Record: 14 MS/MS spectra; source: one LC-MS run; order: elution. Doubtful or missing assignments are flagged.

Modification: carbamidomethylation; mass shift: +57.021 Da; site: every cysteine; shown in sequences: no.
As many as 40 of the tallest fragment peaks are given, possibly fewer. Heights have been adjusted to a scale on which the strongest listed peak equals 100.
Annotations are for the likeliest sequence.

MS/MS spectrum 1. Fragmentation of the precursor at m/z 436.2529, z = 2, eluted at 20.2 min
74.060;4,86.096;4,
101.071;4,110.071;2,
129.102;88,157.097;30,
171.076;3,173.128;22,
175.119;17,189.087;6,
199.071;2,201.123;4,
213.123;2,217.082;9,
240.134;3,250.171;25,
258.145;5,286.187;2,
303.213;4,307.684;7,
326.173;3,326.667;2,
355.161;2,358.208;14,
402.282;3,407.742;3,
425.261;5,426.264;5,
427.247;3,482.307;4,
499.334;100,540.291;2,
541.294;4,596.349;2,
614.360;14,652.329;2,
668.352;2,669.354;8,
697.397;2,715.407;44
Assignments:
175.119 y1
303.213 y2
402.282 y3
499.334 y4
250.171 y4++
614.360 y5
307.684 y5++
715.407 y6
358.208 y6++
407.742 y7++
157.097 b2
258.145 b3
286.187 y2-NH3
482.307 y4-NH3
596.349 y5-H2O
240.134 b3-H2O
355.161 b4-H2O
129.102 a2
427.247 precursor-H2O++
173.128 internal VT-CO
189.087 internal TD-CO
199.071 internal TD-H2O
201.123 internal VT
217.082 internal TD
74.060 imm T
Putative peptide: GVTDPVKR
Estimated probability: 0.99
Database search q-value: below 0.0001
Precursor neutral mass: 870.491 Da
Residues whose order the peaks leave open: none

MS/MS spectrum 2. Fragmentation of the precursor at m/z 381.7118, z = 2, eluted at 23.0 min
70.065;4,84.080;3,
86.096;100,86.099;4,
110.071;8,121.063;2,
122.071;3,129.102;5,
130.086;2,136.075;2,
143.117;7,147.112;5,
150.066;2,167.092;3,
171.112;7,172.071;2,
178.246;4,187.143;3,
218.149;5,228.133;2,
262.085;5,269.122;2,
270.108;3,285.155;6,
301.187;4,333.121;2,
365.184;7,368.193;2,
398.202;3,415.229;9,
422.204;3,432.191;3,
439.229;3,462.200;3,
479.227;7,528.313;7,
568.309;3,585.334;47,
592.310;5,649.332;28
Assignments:
147.112 y1
218.149 y2
365.184 y3
479.227 y4
592.310 y5
649.332 y6
171.112 b2
129.102 y1-H2O
130.086 y1-NH3
301.187 y3-CH4SO
415.229 y4-CH4SO
462.200 y4-NH3
528.313 y5-CH4SO
585.334 y6-CH4SO
143.117 a2
228.133 internal LN
262.085 internal NM(+15.99)
285.155 internal GLN
333.121 internal NM(+15.99)A
432.191 internal GLNM(+15.99)
84.080 imm K-NH3
86.096 imm L/I
Putative peptide: IGLNM(+15.99)AK
Estimated probability: 0.99
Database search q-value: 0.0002
Precursor neutral mass: 761.409 Da
Residues whose order the peaks leave open: none

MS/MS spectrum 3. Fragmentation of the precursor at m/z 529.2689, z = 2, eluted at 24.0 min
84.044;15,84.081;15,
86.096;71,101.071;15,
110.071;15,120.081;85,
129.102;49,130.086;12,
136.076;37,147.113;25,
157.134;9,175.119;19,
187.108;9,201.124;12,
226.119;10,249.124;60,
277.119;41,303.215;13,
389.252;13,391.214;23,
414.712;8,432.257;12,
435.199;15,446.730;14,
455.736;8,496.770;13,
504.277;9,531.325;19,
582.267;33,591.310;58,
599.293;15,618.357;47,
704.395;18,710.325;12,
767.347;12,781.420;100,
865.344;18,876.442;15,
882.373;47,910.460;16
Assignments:
175.119 y1
303.215 y2
432.257 y3
531.325 y4
618.357 y5
781.420 y6
391.214 y6++
910.460 y7
455.736 y7++
277.119 b2
446.730 y7-H2O++
249.124 a2
187.108 internal SV
84.044 imm E-H2O
84.081 imm K-NH3
120.081 imm F
136.076 imm Y
Putative peptide: FEYSVEKR
Estimated probability: 0.99
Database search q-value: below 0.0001
Precursor neutral mass: 1056.523 Da
Residues whose order the peaks leave open: none
Probably co-isolated: DRYFQGDISDNKK [z=3] - y1 147.113, y3 389.252, b3 435.199, y4 504.277, b4 582.267, y5 591.310, y6 704.395, b5 710.325, b6 767.347, y8 876.442, b7 882.373

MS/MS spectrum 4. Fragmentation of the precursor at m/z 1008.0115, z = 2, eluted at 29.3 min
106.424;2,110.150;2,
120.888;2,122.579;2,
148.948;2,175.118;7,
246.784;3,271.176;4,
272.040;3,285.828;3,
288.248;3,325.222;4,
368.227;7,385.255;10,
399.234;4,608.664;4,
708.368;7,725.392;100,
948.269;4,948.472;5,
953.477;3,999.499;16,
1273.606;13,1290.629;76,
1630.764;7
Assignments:
175.118 y1
385.255 y3
725.392 y6
399.234 b3
948.472 b7
1290.629 b10
1630.764 b13
271.176 y2-NH3
368.227 y3-NH3
708.368 y6-NH3
1273.606 b10-NH3
999.499 precursor-NH3++
Putative peptide: RIEYKEENIDPNEPLR
Estimated probability: 0.90
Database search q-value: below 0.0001
Precursor neutral mass: 2014.008 Da
Residues whose order the peaks leave open: R1-E3, Y4-E7, N8-D10, P11-E13, P14-L15

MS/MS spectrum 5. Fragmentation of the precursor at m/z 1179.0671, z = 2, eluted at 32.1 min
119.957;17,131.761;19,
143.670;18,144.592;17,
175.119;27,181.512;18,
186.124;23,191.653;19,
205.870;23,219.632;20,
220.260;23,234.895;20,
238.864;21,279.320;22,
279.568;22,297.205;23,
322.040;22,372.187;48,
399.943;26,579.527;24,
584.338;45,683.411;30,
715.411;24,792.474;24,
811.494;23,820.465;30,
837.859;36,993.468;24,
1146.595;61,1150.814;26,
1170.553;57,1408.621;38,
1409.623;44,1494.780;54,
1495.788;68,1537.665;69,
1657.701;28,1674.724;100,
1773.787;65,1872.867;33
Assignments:
175.119 y1
1408.621 y11
1537.665 y12
1674.724 y13
837.859 y13++
1773.787 y14
1872.867 y15
993.468 y16++
186.124 b2
372.187 b4
584.338 b6
683.411 b7
820.465 b8
1657.701 y13-NH3
792.474 a8
1170.553 precursor-NH3++
1409.623 y11 iso1
Putative peptide: GKADIVVHENQNNQMEEVFR
Estimated probability: 0.90
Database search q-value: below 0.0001
Precursor neutral mass: 2356.120 Da
Residues whose order the peaks leave open: G1-K2, A3-D4, N10-F19

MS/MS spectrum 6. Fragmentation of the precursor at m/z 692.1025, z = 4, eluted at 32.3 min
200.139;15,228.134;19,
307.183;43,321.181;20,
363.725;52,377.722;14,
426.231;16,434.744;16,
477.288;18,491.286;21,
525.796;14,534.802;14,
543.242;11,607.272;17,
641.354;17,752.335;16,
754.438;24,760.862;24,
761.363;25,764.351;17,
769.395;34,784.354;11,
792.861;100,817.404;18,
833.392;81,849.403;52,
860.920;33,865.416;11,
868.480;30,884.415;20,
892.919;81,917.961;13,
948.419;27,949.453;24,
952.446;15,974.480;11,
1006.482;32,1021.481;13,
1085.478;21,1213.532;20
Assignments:
833.392 y7
948.419 y8
1085.478 y9
543.242 y9++
1213.532 y11
607.272 y11++
764.351 y14++
792.861 y15++
849.403 y16++
892.919 y17++
949.453 y18++
1006.482 y19++
641.354 b5
321.181 b5++
754.438 b6
377.722 b6++
868.480 b7
434.744 b7++
491.286 b8++
534.802 b9++
769.395 y7-CH4SO
884.415 y8-CH4SO
1021.481 y9-CH4SO
760.862 y15-CH4SO++
784.354 y15-NH3++
817.404 y16-CH4SO++
860.920 y17-CH4SO++
974.480 y19-CH4SO++
426.231 b7-NH3++
525.796 b9-H2O++
200.139 internal IN-CO
228.134 internal IN
761.363 y15-CH4SO++ iso1
Putative peptide: RKPCVINLSLGSNLGAHDPNSVM(+15.99)NR
Estimated probability: 0.90
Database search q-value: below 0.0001
Precursor neutral mass: 2764.381 Da
Residues whose order the peaks leave open: R1-V5, S12-L14, G15-A16, P19-R25

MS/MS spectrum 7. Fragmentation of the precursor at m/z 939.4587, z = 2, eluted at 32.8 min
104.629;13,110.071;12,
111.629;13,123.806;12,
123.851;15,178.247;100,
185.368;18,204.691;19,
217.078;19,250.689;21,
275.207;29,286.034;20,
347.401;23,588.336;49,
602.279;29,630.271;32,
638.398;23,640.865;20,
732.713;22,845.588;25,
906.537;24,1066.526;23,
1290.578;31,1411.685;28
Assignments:
275.207 y2
588.336 y5
630.271 b5
1290.578 b11
602.279 a5
110.071 imm H
Putative peptide: MPTHYVEVFADPTDKK
Estimated probability: 0.90
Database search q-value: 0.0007
Precursor neutral mass: 1876.903 Da
Residues whose order the peaks leave open: M1-Y5, V6-D11, P12-D14

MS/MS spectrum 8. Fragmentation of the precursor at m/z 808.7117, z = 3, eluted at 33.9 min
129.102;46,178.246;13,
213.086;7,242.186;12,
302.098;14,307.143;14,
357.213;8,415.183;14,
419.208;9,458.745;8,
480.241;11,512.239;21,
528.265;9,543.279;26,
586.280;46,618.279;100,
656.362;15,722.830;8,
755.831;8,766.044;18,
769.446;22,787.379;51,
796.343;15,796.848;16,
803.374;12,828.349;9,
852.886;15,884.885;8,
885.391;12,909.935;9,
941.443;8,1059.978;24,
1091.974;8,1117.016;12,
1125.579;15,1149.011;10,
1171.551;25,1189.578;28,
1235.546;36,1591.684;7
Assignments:
307.143 y2
419.208 y7++
512.239 y9++
1235.546 y11
618.279 y11++
828.349 y15++
884.885 y16++
1091.974 y20++
242.186 b2
357.213 b3
543.279 b5
656.362 b6
769.446 b7
458.745 b8++
1189.578 b11
129.102 y1-H2O
480.241 y9-CH4SO++
1171.551 y11-CH4SO
586.280 y11-CH4SO++
1591.684 y15-CH4SO
796.343 y15-CH4SO++
852.886 y16-CH4SO++
1059.978 y20-CH4SO++
1125.579 b11-CH4SO
787.379 precursor-CH4SO+++
213.086 internal DP
302.098 internal DAD
415.183 internal LDAD
796.848 y15-CH4SO++ iso1
885.391 y16++ iso1
Putative peptide: KLDADILM(+15.99)ASDPDADRVGM(+15.99)ACK
Estimated probability: 0.90
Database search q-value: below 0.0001
Precursor neutral mass: 2423.113 Da
Residues whose order the peaks leave open: K1-L2, A4-D5, A9-D11, P12-D13, A14-D15, R16-A20, C21-K22

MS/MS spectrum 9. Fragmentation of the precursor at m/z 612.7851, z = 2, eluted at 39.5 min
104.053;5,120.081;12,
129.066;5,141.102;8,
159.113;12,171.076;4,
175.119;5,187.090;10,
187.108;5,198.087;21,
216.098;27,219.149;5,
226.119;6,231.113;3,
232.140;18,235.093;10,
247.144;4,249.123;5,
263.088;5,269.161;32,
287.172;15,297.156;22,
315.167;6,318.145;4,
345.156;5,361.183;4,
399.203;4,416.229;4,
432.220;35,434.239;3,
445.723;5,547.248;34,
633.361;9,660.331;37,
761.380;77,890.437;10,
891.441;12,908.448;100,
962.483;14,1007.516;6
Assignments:
633.361 y5
891.441 y7
962.483 y8
263.088 b2
235.093 a2
104.053 imm M
120.081 imm F
Putative peptide: MMAEEPELFK
Estimated probability: 0.90
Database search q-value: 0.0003
Precursor neutral mass: 1223.556 Da
Residues whose order the peaks leave open: P6-K10

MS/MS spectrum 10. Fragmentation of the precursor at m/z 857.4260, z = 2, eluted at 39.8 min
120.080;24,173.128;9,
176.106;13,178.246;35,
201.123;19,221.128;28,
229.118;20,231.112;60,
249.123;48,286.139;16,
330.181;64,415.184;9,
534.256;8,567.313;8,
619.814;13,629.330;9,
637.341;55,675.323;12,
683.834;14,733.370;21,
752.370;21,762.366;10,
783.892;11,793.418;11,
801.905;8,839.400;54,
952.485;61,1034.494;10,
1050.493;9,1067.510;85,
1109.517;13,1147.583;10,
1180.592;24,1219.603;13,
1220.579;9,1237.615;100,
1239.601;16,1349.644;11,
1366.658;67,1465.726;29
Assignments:
637.341 y5
752.370 y6
839.400 y7
952.485 y8
1067.510 y9
1180.592 y10
1237.615 y11
1366.658 y12
683.834 y12++
1465.726 y13
733.370 y13++
783.892 y14++
249.123 b2
534.256 b5
762.366 b7
1050.493 y9-NH3
1219.603 y11-H2O
1220.579 y11-NH3
1349.644 y12-NH3
675.323 y12-NH3++
231.112 b2-H2O
330.181 b3-H2O
629.330 b6-H2O
221.128 a2
173.128 internal TV-CO
201.123 internal TV
229.118 internal VE
286.139 internal VEG
415.184 internal EGLD
120.080 imm F
Putative peptide: FTVEGLDLSDGRYNK
Estimated probability: 0.99
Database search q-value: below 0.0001
Precursor neutral mass: 1712.837 Da
Residues whose order the peaks leave open: G11-K15

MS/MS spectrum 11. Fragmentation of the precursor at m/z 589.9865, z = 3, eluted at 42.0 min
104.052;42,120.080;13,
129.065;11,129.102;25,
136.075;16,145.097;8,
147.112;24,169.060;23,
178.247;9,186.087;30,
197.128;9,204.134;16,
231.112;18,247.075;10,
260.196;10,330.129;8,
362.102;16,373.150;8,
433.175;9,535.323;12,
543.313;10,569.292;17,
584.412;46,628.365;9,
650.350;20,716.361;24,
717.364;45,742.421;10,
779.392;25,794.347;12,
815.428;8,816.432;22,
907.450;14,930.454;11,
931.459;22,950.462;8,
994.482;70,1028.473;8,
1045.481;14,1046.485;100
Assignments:
147.112 y1
584.412 y5
129.102 y1-H2O
373.150 b3-NH3
794.347 b7-H2O
104.052 imm M
120.080 imm F
136.075 imm Y
Putative peptide: QFNYTSAMQIPVLKK
Estimated probability: 0.60
Precursor neutral mass: 1766.938 Da

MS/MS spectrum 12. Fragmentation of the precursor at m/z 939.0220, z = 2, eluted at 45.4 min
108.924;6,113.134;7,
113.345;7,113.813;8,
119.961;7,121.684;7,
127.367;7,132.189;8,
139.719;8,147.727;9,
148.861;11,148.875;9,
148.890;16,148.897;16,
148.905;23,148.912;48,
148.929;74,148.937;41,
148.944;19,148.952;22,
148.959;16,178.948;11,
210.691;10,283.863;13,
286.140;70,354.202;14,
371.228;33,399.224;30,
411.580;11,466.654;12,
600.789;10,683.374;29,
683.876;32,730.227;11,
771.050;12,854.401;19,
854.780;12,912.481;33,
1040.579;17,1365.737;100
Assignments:
912.481 y8
1040.579 y9
1365.737 y12
683.374 y12++
286.140 b3
399.224 b4
371.228 a4
683.876 y12++ iso1
Putative peptide: EGVIIPIDKPYGITSFK
Estimated probability: 0.90
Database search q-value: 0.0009
Precursor neutral mass: 1876.029 Da
Residues whose order the peaks leave open: E1-V3, P6-D8, P10-K17

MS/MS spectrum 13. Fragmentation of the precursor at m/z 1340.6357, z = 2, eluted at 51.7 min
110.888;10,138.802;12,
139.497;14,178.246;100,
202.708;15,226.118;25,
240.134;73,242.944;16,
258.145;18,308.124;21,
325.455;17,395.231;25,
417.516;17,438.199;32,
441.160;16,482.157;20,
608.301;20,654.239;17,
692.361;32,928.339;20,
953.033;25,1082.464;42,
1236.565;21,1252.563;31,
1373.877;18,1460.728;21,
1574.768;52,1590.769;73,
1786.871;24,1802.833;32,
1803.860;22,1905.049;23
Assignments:
395.231 y3
1236.565 y10
1574.768 y13
1786.871 y15
258.145 b3
240.134 b3-H2O
308.124 internal YGS
438.199 internal PDPQ
608.301 internal PDPQLG
Putative peptide: GSLLSEYGSPDPQLGLYEESYTFK
Estimated probability: 0.60
Precursor neutral mass: 2679.257 Da

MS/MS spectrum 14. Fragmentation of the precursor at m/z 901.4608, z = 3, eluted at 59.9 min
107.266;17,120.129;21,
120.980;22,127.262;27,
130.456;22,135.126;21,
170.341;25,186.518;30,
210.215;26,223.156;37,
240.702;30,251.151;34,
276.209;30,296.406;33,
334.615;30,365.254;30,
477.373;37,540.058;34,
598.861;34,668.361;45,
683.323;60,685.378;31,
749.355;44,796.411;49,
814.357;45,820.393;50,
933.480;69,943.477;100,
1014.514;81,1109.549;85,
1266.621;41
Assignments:
749.355 y7
820.393 y8
933.480 y9
1266.621 y12
796.411 y22+++
814.357 b7
1109.549 b10
668.361 b12++
Putative peptide: MALEHMTPVVLLTDAFIANGSSAWK
Estimated probability: 0.90
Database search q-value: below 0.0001
Precursor neutral mass: 2701.361 Da
Residues whose order the peaks leave open: M1-L3, E4-T7, P8-V10, D14-F16, N19-K25

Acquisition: Sample organism: Prevotella intermedia ATCC 25611 = DSM 20706. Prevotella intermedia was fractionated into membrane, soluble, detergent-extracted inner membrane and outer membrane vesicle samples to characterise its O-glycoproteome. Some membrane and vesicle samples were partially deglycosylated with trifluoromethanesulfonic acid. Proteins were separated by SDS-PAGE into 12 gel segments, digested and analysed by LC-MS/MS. Proteins were subjected to digestion with trypsin. Instrument of acquisition: Orbitrap Fusion Lumos.